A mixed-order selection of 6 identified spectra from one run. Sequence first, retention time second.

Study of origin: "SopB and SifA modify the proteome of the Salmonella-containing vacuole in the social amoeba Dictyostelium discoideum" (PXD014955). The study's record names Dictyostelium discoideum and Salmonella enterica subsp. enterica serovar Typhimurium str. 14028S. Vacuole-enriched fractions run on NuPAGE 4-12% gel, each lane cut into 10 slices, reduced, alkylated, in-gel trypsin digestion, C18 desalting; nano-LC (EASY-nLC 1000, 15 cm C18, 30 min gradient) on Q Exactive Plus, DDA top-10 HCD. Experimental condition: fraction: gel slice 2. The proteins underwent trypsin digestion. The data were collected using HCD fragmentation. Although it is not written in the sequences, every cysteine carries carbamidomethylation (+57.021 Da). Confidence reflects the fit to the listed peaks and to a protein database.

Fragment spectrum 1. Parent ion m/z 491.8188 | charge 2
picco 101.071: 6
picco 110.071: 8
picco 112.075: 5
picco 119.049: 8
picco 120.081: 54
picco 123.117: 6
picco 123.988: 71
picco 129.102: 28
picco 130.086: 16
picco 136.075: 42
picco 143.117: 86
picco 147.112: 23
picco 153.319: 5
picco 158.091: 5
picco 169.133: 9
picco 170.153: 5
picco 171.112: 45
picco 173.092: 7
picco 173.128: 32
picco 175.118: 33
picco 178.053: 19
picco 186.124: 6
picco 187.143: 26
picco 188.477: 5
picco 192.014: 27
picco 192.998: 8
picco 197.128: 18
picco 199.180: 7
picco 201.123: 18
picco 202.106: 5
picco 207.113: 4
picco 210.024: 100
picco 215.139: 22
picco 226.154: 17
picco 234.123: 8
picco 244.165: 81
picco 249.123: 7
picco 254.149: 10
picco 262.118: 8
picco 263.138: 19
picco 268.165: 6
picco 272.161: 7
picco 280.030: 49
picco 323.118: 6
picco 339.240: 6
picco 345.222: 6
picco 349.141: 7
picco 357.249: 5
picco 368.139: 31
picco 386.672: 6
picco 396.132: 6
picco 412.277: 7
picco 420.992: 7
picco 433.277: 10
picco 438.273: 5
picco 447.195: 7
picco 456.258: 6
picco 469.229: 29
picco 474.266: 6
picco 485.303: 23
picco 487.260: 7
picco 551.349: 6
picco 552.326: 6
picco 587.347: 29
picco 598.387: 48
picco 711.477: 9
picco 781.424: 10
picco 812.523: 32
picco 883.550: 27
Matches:
1. VATLLAGLPK (99%)
Peaks accounted for:
| m/z | ion |
|---|---|
| 143.117 | a2 |
| 244.165 | y2 |
| 598.387 | y6 |
| 171.112 | b2 |
| 812.523 | y8 |
| 129.102 | y1-18 |
| 883.550 | y9 |
| 147.112 | y1 |
| 485.303 | y5 |
| 226.154 | y2-18 |
| 130.086 | y1-17 |
| 433.277 | y9-18^2 |
| 254.149 | b3-18 |
| 711.477 | y7 |
| 272.161 | b3 |
| 339.240 | y3-18 |
| 268.165 | internal GLP |
| 551.349 | b6-18 |
| 357.249 | y3 |
tR = 14.4 min

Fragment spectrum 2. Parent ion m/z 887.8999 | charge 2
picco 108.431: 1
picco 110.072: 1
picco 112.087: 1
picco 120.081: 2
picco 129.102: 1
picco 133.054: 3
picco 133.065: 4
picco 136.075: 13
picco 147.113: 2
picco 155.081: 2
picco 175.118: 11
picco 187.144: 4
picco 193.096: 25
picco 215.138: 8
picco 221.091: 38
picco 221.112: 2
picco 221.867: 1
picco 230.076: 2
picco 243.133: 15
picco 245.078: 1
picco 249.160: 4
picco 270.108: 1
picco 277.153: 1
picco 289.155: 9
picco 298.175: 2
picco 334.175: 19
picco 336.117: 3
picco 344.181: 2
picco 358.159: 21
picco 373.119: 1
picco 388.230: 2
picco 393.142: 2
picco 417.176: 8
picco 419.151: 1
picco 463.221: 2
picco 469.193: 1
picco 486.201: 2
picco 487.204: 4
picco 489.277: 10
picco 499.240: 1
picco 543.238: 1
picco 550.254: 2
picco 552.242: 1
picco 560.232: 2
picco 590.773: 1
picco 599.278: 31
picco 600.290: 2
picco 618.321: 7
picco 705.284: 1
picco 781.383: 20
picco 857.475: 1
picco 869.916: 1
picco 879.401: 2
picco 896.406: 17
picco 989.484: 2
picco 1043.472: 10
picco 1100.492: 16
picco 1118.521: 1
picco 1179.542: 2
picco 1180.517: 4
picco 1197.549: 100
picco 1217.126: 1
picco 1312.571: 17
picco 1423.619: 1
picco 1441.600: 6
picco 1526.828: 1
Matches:
1. GYLEDPGFDYETVNR (99%)
Peaks accounted for:
| m/z | ion |
|---|---|
| 1197.549 | y10 |
| 221.091 | b2 |
| 599.278 | y10^2 |
| 193.096 | a2 |
| 358.159 | internal LED |
| 781.383 | y6 |
| 334.175 | b3 |
| 896.406 | y7 |
| 1312.571 | y11 |
| 1100.492 | y9 |
| 243.133 | internal LE |
| 136.075 | Y immonium |
| 175.118 | y1 |
| 489.277 | y4 |
| 1043.472 | y8 |
| 417.176 | internal DPGF |
| 215.138 | internal LE-28 |
| 618.321 | y5 |
| 1441.600 | y12 |
| 249.160 | internal YL-28 |
| 1180.517 | y10-17 |
| 388.230 | y3 |
| 155.081 | internal PG |
| 120.081 | F immonium |
| 560.232 | b5-18 |
| 463.221 | b4 |
| 1179.542 | y10-18 |
| 277.153 | internal YL |
| 1423.619 | y12-18 |
| 270.108 | internal DPG |
| 590.773 | y10-17^2 |
| 245.078 | internal ED |
| 112.087 | R-17 immonium |
tR = 15.9 min

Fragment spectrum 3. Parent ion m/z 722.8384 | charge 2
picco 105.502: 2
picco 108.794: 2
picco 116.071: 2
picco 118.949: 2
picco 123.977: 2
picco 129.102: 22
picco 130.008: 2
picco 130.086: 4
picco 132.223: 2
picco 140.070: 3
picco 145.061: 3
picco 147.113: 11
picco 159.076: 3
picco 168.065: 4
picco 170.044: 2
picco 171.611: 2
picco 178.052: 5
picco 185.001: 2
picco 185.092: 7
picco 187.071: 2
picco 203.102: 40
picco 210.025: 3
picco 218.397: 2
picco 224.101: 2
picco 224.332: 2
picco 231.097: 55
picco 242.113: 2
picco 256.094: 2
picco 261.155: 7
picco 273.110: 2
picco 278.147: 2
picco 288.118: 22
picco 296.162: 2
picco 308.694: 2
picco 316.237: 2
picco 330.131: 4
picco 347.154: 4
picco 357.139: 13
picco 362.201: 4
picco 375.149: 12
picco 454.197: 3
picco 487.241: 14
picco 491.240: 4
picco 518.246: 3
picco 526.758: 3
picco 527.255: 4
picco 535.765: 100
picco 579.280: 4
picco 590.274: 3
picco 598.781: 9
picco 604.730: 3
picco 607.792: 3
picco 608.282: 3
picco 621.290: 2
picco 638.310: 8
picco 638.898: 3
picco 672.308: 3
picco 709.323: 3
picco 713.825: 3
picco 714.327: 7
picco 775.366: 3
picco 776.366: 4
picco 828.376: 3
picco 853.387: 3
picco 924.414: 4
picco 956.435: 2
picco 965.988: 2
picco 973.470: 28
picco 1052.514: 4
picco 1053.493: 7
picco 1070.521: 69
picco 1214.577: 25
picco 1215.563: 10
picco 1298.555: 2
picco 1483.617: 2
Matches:
1. TEGSPPTHFETNK (99%)
Peaks accounted for:
| m/z | ion |
|---|---|
| 535.765 | y9^2 |
| 1070.521 | y9 |
| 231.097 | b2 |
| 203.102 | a2 |
| 973.470 | y8 |
| 1214.577 | y11 |
| 288.118 | b3 |
| 129.102 | y1-18 |
| 487.241 | y8^2 |
| 357.139 | b4-18 |
| 375.149 | b4 |
| 147.113 | y1 |
| 598.781 | y11-18^2 |
| 638.310 | y5 |
| 1053.493 | y9-17 |
| 261.155 | y2 |
| 185.092 | internal SP |
| 714.327 | precursor-17^2 |
| 579.280 | y10^2 |
| 130.086 | y1-17 |
| 527.255 | y9-17^2 |
| 362.201 | y3 |
| 1052.514 | y9-18 |
| 347.154 | a4 |
| 491.240 | y4 |
| 159.076 | internal EG-28 |
| 775.366 | y6 |
| 672.308 | y12^2 |
| 709.323 | internal PPTHFE |
| 145.061 | internal GS |
| 526.758 | y9-18^2 |
| 454.197 | b5-18 |
| 713.825 | precursor-18^2 |
| 607.792 | y11^2 |
| 621.290 | y5-17 |
| 1298.555 | b12 |
| 242.113 | internal GSP |
| 187.071 | internal EG |
| 224.101 | internal GSP-18 |
| 956.435 | y8-17 |
tR = 6.1 min

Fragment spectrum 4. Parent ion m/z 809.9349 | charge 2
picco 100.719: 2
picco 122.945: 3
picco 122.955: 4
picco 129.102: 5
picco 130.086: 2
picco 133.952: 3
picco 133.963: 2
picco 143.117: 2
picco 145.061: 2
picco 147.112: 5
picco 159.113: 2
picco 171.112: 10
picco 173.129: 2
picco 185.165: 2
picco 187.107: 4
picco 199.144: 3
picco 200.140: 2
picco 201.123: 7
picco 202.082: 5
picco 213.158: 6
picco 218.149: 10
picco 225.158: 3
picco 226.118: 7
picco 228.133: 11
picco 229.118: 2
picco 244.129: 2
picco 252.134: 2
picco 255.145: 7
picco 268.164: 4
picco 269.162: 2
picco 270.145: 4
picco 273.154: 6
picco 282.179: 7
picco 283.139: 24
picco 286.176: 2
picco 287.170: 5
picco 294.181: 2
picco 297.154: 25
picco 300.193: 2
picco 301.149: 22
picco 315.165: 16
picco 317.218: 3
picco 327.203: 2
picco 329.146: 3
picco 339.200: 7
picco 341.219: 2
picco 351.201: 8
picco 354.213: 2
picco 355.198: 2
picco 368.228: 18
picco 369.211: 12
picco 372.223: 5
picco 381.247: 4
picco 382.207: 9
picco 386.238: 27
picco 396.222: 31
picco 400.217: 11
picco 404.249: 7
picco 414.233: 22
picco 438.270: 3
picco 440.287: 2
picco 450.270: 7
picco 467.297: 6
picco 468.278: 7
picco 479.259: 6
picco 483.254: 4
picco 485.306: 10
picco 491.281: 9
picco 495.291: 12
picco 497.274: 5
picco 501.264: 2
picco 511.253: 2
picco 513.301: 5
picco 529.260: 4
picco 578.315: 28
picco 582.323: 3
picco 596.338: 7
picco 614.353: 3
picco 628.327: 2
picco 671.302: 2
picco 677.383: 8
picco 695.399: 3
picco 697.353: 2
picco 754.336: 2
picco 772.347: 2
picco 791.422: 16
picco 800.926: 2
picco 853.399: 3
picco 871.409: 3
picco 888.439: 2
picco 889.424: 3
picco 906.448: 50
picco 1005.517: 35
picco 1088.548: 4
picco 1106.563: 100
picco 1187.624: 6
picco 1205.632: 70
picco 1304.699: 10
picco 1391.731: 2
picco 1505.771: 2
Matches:
1. LGGSVVTVDNVSSSVAK (99%)
Peaks accounted for:
| m/z | ion |
|---|---|
| 1106.563 | y11 |
| 1205.632 | y12 |
| 906.448 | y9 |
| 1005.517 | y10 |
| 578.315 | y6 |
| 386.238 | y4-18 |
| 297.154 | b4-18 |
| 283.139 | internal NVS-18 |
| 301.149 | internal NVS |
| 414.233 | b5 |
| 315.165 | b4 |
| 791.422 | y8 |
| 495.291 | b6-18 |
| 228.133 | b3 |
| 485.306 | a6 |
| 1304.699 | y13 |
| 218.149 | y2 |
| 171.112 | b2 |
| 491.281 | y5 |
| 677.383 | y7 |
| 226.118 | internal GSV-18 |
| 596.338 | b7-18 |
| 201.123 | y2-17 |
| 404.249 | y4 |
| 1187.624 | y12-18 |
| 287.170 | a4 |
| 129.102 | y1-18 |
| 513.301 | b6 |
| 147.112 | y1 |
| 202.082 | internal GGS |
| 1088.548 | y11-18 |
| 268.164 | internal SVV-18 |
| 187.107 | internal SV |
| 889.424 | y9-17 |
| 614.353 | b7 |
| 695.399 | b8-18 |
| 317.218 | y3 |
| 329.146 | internal VDN |
| 199.144 | internal VV |
| 244.129 | internal GSV |
| 200.140 | a3 |
| 145.061 | internal GS |
| 130.086 | y1-17 |
| 300.193 | y3-17 |
| 159.113 | internal SV-28 |
| 888.439 | y9-18 |
| 1391.731 | y14 |
| 1505.771 | y16 |
| 286.176 | internal SVV |
| 800.926 | precursor-18^2 |
| 143.117 | a2 |
tR = 12.1 min

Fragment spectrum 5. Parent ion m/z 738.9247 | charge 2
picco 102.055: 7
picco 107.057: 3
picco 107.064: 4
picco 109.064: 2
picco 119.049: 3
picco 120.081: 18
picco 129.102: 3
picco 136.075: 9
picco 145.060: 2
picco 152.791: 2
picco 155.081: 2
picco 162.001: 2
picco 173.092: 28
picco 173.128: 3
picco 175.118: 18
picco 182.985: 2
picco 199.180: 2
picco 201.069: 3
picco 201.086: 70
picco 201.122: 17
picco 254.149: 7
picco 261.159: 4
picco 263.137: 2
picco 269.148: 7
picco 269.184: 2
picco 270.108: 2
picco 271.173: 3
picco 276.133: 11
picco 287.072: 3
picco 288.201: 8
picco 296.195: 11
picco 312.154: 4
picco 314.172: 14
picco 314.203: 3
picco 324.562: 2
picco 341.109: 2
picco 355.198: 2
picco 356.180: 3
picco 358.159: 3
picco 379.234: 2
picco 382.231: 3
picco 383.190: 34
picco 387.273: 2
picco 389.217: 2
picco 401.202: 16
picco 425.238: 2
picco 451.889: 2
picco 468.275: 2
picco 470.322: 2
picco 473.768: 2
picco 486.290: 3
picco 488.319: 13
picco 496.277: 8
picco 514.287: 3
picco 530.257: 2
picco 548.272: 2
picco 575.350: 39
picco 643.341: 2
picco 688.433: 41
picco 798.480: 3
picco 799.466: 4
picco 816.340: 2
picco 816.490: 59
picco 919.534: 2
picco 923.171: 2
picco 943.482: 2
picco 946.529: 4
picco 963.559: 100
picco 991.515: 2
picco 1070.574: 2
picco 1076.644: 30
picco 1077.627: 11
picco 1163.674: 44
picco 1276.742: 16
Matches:
1. AELSLFQLSTVLR (99%)
Peaks accounted for:
| m/z | ion |
|---|---|
| 963.559 | y8 |
| 201.086 | b2 |
| 816.490 | y7 |
| 1163.674 | y10 |
| 688.433 | y6 |
| 575.350 | y5 |
| 383.190 | b4-18 |
| 1076.644 | y9 |
| 173.092 | a2 |
| 120.081 | F immonium |
| 175.118 | y1 |
| 201.122 | internal LS |
| 401.202 | b4 |
| 314.172 | b3 |
| 488.319 | y4 |
| 276.133 | internal FQ |
| 496.277 | b5-18 |
| 288.201 | y2 |
| 102.055 | E immonium |
| 261.159 | internal LF |
| 799.466 | y7-17 |
| 946.529 | y8-17 |
| 486.290 | a5 |
| 271.173 | y2-17 |
| 514.287 | b5 |
| 173.128 | internal LS-28 |
| 798.480 | y7-18 |
| 387.273 | y3 |
| 389.217 | internal LFQ |
| 473.768 | y8-17^2 |
| 643.341 | b6-18 |
tR = 21.8 min

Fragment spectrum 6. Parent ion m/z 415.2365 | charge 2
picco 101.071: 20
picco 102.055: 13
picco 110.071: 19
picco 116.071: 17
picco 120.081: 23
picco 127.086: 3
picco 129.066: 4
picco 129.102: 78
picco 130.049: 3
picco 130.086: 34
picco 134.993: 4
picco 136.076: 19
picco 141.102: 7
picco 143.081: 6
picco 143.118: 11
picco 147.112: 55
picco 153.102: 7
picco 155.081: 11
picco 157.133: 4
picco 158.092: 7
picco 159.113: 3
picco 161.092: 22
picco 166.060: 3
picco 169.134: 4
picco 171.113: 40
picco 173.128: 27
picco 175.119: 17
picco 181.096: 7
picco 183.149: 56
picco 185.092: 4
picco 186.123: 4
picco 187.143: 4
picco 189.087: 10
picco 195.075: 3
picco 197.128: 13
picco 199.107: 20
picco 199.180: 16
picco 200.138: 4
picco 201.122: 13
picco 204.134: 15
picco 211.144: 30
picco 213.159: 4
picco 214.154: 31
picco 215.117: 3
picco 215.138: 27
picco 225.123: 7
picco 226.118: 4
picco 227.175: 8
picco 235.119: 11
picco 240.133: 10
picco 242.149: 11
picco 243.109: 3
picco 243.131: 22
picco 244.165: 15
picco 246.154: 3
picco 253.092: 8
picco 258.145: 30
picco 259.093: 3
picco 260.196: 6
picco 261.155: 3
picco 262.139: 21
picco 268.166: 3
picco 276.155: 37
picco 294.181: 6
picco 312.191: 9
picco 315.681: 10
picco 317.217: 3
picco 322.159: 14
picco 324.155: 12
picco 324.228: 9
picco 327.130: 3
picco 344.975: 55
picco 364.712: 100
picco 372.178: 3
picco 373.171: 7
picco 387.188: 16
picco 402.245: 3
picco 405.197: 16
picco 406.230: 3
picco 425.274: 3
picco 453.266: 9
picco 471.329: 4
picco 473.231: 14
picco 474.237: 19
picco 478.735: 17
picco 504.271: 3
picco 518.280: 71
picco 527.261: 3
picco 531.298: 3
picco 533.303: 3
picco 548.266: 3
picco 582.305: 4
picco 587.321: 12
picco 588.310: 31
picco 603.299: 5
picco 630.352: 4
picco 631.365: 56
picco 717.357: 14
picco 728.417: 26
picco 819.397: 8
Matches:
1. TPILEEK (99%)
Peaks accounted for:
| m/z | ion |
|---|---|
| 364.712 | y6^2 |
| 129.102 | y1-18 |
| 518.280 | y4 |
| 631.365 | y5 |
| 147.112 | y1 |
| 171.113 | a2 |
| 276.155 | y2 |
| 130.086 | y1-17 |
| 258.145 | y2-18 |
| 728.417 | y6 |
| 199.107 | b2 |
| 387.188 | y3-18 |
| 405.197 | y3 |
| 102.055 | E immonium |
| 324.228 | internal PIL |
| 312.191 | b3 |
| 453.266 | internal PILE |
| 181.096 | b2-18 |
| 294.181 | b3-18 |
| 372.178 | internal LEE |
| 406.230 | precursor-18^2 |
| 425.274 | b4 |
tR = 6.8 min